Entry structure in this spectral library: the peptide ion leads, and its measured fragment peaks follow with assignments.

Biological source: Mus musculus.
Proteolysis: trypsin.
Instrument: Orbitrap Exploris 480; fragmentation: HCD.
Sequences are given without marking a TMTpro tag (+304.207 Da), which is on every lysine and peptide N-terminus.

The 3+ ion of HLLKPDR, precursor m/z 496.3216
(120.082 5)
(136.077 8)
(147.114 4)
(158.094 9) [y1-NH3+]
(159.078 4)
(171.114 4)
(175.120 100) [y1+]
(199.182 30)
(207.644 4)
(213.089 5)
(221.642 5) [b1++]
(227.177 5)
(230.172 18)
(232.179 7)
(233.182 9)
(244.095 4)
(273.122 11) [y2-NH3+]
(278.185 4) [b2++]
(286.142 5)
(305.217 28) [intact tag]
(370.175 14) [y3-NH3+]
(372.911 6)
(387.202 23) [y3+]
(388.291 16)
(410.259 4) [y4++]
(414.282 10) [a1+]
(416.900 7)
(418.879 5)
(418.897 22)
(434.932 4)
(436.888 6)
(440.287 4)
(442.277 29) [b1+]
(447.294 4)
(450.261 5)
(451.323 17)
(461.308 6)
(468.281 4)
(473.819 4)
(522.362 15)
(523.342 4) [y6++]
(530.875 6)
(546.399 4)
(550.880 12) [b4++]
(555.362 22) [b2+]
(591.872 5)
(593.399 12)
(618.345 4)
(627.893 4)
(628.390 5)
(636.902 4)
(645.395 4) [int KPD]
(654.900 4)
(655.397 11)
(656.921 5) [b6++]
(662.913 11)
(663.409 36)
(663.909 68)
(665.915 32)
(666.417 35)
(668.447 13) [b3+]
(685.473 4)
(701.383 5)
(708.428 4)
(729.375 4)
(747.440 4)
(765.448 28)
(802.481 5) [y4-NH3+]
(819.509 8) [y4+]
(871.565 4)
(932.593 8) [y5+]
(945.633 5)
(1021.609 4)
(1045.678 15) [y6+]
(1102.661 6)
(1145.652 4)
(1147.652 9)
(1149.648 7)
(1151.700 4)
(1152.698 4)
(1157.679 5)
(1159.690 6)
(1160.687 7)
(1162.680 12)
(1163.681 15)
(1164.673 35)
(1166.672 45)
(1170.696 22)
(1172.694 20)
(1174.703 21)
(1176.711 36)
(1178.710 20)
(1190.677 4)
(1192.670 6)
(1193.672 8)
(1195.671 11)
(1198.682 5)
(1202.697 6)
(1204.702 7)
(1207.705 5)
Confidence: 85%
Not ruled out: HLIKPDR (10%)

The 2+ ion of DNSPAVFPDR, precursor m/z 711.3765
(120.082 14) [Imm-F]
(141.104 2)
(157.110 3) [y1-H2O+]
(158.094 7) [y1-NH3+]
(169.098 3)
(175.121 100) [y1+]
(185.094 4)
(213.089 6)
(230.115 3)
(230.172 14)
(232.179 3)
(233.182 5)
(256.131 3) [int SPA]
(259.142 5)
(268.168 6) [int PAV]
(273.122 5) [y2-NH3+]
(276.169 18)
(305.216 6) [intact tag]
(322.243 5)
(327.169 4)
(350.686 3)
(353.148 3)
(355.200 3) [int SPAV]
(370.176 27) [y3-NH3+]
(377.185 3)
(387.202 22) [y3+]
(387.242 3)
(405.213 6)
(415.237 3) [int PAVF]
(420.245 19) [b1+]
(451.324 3)
(469.244 3)
(474.239 3)
(476.321 4)
(517.245 11) [y4-NH3+]
(534.269 12) [y4+]
(534.290 5) [b2+]
(589.404 4)
(591.279 15)
(593.326 6) [a3+]
(603.312 3) [b3-H2O+]
(616.314 2) [y5-NH3+]
(621.322 25) [b3+]
(627.318 3) [int PAVFPD]
(633.340 4) [y5+]
(663.820 2)
(679.372 5)
(689.904 34)
(702.896 15)
(704.378 3) [y6+]
(720.320 3)
(733.362 3)
(761.418 6) [a5+]
(784.406 4) [y7-NH3+]
(789.414 37) [b5+]
(801.433 27) [y7+]
(833.404 4)
(860.487 8) [a6+]
(888.481 29) [b6+]
(946.493 9)
(985.484 7) [y9-NH3+]
(1002.509 71) [y9+]
(1035.551 12) [b7+]
(1086.498 3)
(1087.496 3)
(1090.506 3)
(1091.509 4)
(1100.514 3)
(1103.635 3)
(1117.533 6)
(1147.635 3)
(1175.559 3)
(1190.575 3)
(1192.582 11)
(1199.641 3)
(1200.642 7)
(1202.621 4)
(1216.666 17)
(1217.576 2)
(1217.663 46)
(1226.609 4)
(1242.652 8)
(1243.568 4)
(1243.656 18)
(1244.653 18)
(1245.571 3)
(1246.665 7)
(1247.600 6)
(1248.590 8)
(1249.603 19)
(1259.606 14)
(1260.602 35)
(1261.606 53)
(1264.620 56)
(1265.623 77)
(1266.627 96)
(1288.603 3)
(1289.607 3)
(1292.612 6)
(1293.618 6)
Confidence: 99%

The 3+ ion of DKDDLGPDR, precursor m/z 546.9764
(136.077 5)
(157.110 5) [y1-H2O+]
(158.094 13) [y1-NH3+]
(173.151 6)
(175.120 100) [y1+]
(201.125 6)
(213.089 5)
(215.116 7)
(225.100 5)
(226.120 4)
(230.172 20)
(253.096 26)
(286.154 4)
(298.142 5)
(305.217 11) [intact tag]
(324.196 6)
(370.176 12) [y3-NH3+]
(387.202 8) [y3+]
(400.165 9)
(414.232 18)
(420.244 13) [b1+]
(421.312 5)
(427.197 8) [y4-NH3+]
(432.260 31)
(433.688 6)
(438.253 7)
(442.277 6)
(444.224 13) [y4+]
(451.323 10)
(460.213 12)
(463.221 4)
(469.221 16)
(472.711 4)
(476.232 6)
(481.224 7)
(481.717 5)
(490.230 35)
(491.261 12)
(498.738 4)
(499.235 70)
(507.764 8)
(510.784 5)
(528.771 6)
(530.261 7)
(530.794 9)
(537.283 8)
(540.282 6) [y5-NH3+]
(541.307 4)
(541.807 30) [b4++]
(557.309 96) [y5+]
(577.156 4)
(580.367 7)
(598.352 5) [b5++]
(604.348 4)
(610.340 6) [y8++]
(615.847 6)
(626.860 10) [b6++]
(649.282 4)
(672.336 35) [y6+]
(693.454 5)
(703.308 4)
(709.314 4)
(721.318 12)
(731.375 4)
(733.390 8)
(733.886 9)
(739.389 14)
(739.889 16)
(741.394 28)
(742.397 50)
(780.355 4)
(781.350 24)
(787.364 4) [y7+]
(812.458 7)
(840.522 4)
(899.484 15)
(922.473 5)
(925.480 5)
(926.481 6)
(927.486 8)
(952.523 13)
(959.516 28)
(1062.545 5)
(1064.549 8)
(1254.628 6)
(1300.614 5)
(1306.631 4)
(1310.650 7)
(1311.648 8)
(1312.652 10)
(1314.641 4)
(1316.634 13)
(1320.638 8)
(1323.656 5)
(1324.657 19)
(1326.661 25)
(1328.670 36)
(1330.671 25)
(1354.656 4)
(1357.671 5)
Confidence: 99%

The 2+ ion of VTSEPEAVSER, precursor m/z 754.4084
(123.792 2)
(141.920 2)
(157.110 2) [y1-H2O+]
(157.919 2)
(158.094 6) [y1-NH3+]
(172.073 3)
(173.151 3)
(175.121 43) [y1+]
(193.099 2)
(217.084 3)
(227.105 12)
(230.173 14)
(233.183 5)
(248.197 6)
(255.148 3)
(281.838 2)
(298.143 8) [int PEA]
(300.254 2)
(304.165 3) [y2+]
(305.217 12) [intact tag]
(356.160 3)
(368.187 2)
(369.217 3)
(374.171 7) [y3-NH3+]
(376.291 10) [a1+]
(388.292 3)
(391.197 3) [y3+]
(392.619 2)
(397.213 7) [int PEAV]
(404.287 18) [b1+]
(420.245 4)
(451.325 4)
(461.309 3)
(466.721 3)
(474.259 3)
(490.267 6) [y4+]
(505.277 3)
(505.338 9) [b2+]
(509.778 3)
(517.317 3)
(538.187 2)
(548.380 7)
(561.305 37) [y5+]
(592.369 5) [b3+]
(635.784 2)
(654.323 4)
(667.309 3)
(677.948 2)
(690.364 5)
(693.418 6) [a4+]
(703.401 4) [b4-H2O+]
(710.301 4)
(710.425 3)
(714.336 3)
(721.412 30) [b4+]
(721.444 2)
(727.371 3)
(730.441 3)
(736.314 2)
(745.404 4) [parent-H2O++]
(770.377 6) [y7-NH3+]
(787.401 62) [y7+]
(884.813 3)
(916.449 5) [y8+]
(919.515 3) [a6+]
(947.510 13) [b6+]
(960.456 6)
(1003.481 9) [y9+]
(1018.550 8) [b7+]
(1088.581 10)
(1104.527 27) [y10+]
(1104.588 3)
(1117.622 4) [b8+]
(1178.572 3)
(1203.603 6)
(1260.624 3)
(1278.640 14)
(1307.658 4)
(1308.663 5)
(1309.670 6)
(1316.660 2)
(1328.656 3)
(1329.672 3)
(1330.661 8)
(1332.661 3)
(1333.672 9)
(1334.662 15)
(1335.667 15)
(1345.691 7)
(1346.679 19)
(1347.674 27)
(1350.682 50)
(1351.683 73)
(1352.686 100)
(1377.676 3)
(1378.678 4)
(1378.974 3)
(1379.682 5)
(1380.689 7)
(1534.188 2)
Confidence: 99%

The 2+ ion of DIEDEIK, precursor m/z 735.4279
(120.082 3)
(136.077 4)
(173.151 6)
(175.121 11)
(176.161 3)
(179.171 5)
(222.159 2)
(230.172 50)
(232.179 10)
(233.182 15)
(233.189 3)
(243.136 3) [int IE]
(245.079 2) [int ED]
(246.158 2)
(248.196 4)
(305.217 32) [intact tag]
(322.243 2)
(323.228 3)
(348.260 5)
(388.291 11)
(406.265 2)
(420.245 90) [b1+]
(446.277 4)
(451.324 89) [y1+]
(487.207 5) [int IEDE]
(505.335 12) [a2+]
(533.330 26) [b2+]
(564.409 38) [y2+]
(571.361 3)
(634.378 7) [a3+]
(638.352 2)
(662.374 37) [b3+]
(671.378 56)
(675.442 8) [y3-H2O+]
(686.882 4)
(693.416 3)
(693.453 47) [y3+]
(699.426 3)
(705.417 3)
(726.421 6) [parent-H2O++]
(727.461 4)
(776.391 3)
(777.402 88) [b4+]
(808.481 26) [y4+]
(833.594 3)
(836.414 2)
(864.518 3)
(878.403 2)
(878.451 22) [a5+]
(888.437 2) [b5-H2O+]
(889.476 2)
(890.471 3)
(894.486 3)
(895.488 3)
(897.419 2)
(906.446 99) [b5+]
(919.513 6) [y5-H2O+]
(937.524 26) [y5+]
(991.536 11) [a6+]
(1010.513 3)
(1019.531 50) [b6+]
(1019.599 2)
(1019.665 3)
(1032.600 2) [y6-H2O+]
(1036.553 3)
(1037.541 7)
(1050.609 31) [y6+]
(1083.553 3)
(1084.554 3)
(1085.560 4)
(1147.567 2)
(1149.569 2)
(1155.595 3)
(1159.610 4)
(1165.636 18)
(1222.660 3)
(1237.672 5)
(1238.680 7)
(1240.681 15)
(1280.687 2)
(1282.690 2)
(1284.696 5)
(1290.702 6)
(1291.693 11)
(1292.780 3)
(1294.706 6)
(1296.710 12)
(1307.721 17)
(1308.714 52)
(1308.812 5)
(1309.713 66)
(1309.808 8)
(1312.722 46)
(1312.813 3)
(1313.725 61)
(1313.818 11)
(1314.728 100)
(1314.818 11)
(1336.696 2)
(1343.733 3)
Confidence: 99%

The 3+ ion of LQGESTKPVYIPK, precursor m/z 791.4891
(120.082 1)
(136.077 2) [Imm-Y]
(169.135 2) [int PV-CO]
(173.151 2)
(175.120 4)
(197.130 4) [int PV]
(230.172 20)
(232.179 3)
(233.182 5)
(288.205 5)
(305.216 15) [intact tag]
(319.212 2)
(360.195 6) [int PVY]
(380.196 6)
(386.134 2)
(386.243 2)
(387.240 3)
(388.291 10)
(390.307 6) [a1+]
(391.253 2)
(392.254 3)
(393.260 3)
(394.257 3)
(395.207 2)
(418.302 16) [b1+]
(451.324 12) [y1+]
(493.281 3)
(532.347 2)
(546.362 8) [b2+]
(547.375 4)
(548.377 100) [y2+]
(592.350 2)
(603.384 4) [b3+]
(621.395 2) [int STK]
(645.432 3)
(661.462 11) [y3+]
(662.913 7)
(666.416 3)
(676.410 2)
(676.911 18) [b7++]
(678.403 6)
(679.397 3)
(687.356 2)
(704.435 2) [a4+]
(725.438 1) [b8++]
(726.982 2) [y7++]
(732.428 9) [b4+]
(760.975 6)
(774.408 3)
(774.972 13) [b9++]
(807.461 2)
(819.460 6) [b5+]
(824.527 7) [y4+]
(842.508 7)
(852.498 2)
(853.500 3)
(856.505 17) [b10++]
(892.515 2) [a6+]
(899.049 2)
(902.498 3) [b6-H2O+]
(905.585 2)
(913.047 8) [b11++]
(920.509 6) [b6+]
(935.520 3)
(937.537 7)
(989.557 3)
(990.560 4)
(1020.650 15) [y6+]
(1035.549 2)
(1093.667 2)
(1106.170 3)
(1106.668 5)
(1108.171 5)
(1108.671 9)
(1123.653 2)
(1169.701 2)
(1191.679 3)
(1195.688 6)
(1196.590 3)
(1197.694 6)
(1279.732 1)
(1324.818 2) [a7+]
(1352.816 5) [b7+]
(1392.814 2)
(1393.816 2)
(1407.797 2)
(1548.939 2) [b9+]
(1550.864 2)
(1551.864 2)
(1554.876 2)
(1555.880 3)
(1556.883 4)
(1663.957 2)
(1664.952 3)
(1667.960 4)
(1668.962 4)
(1669.968 5)
(1712.001 3) [b10+]
(1825.093 2) [b11+]
(2058.203 2)
Confidence: 99%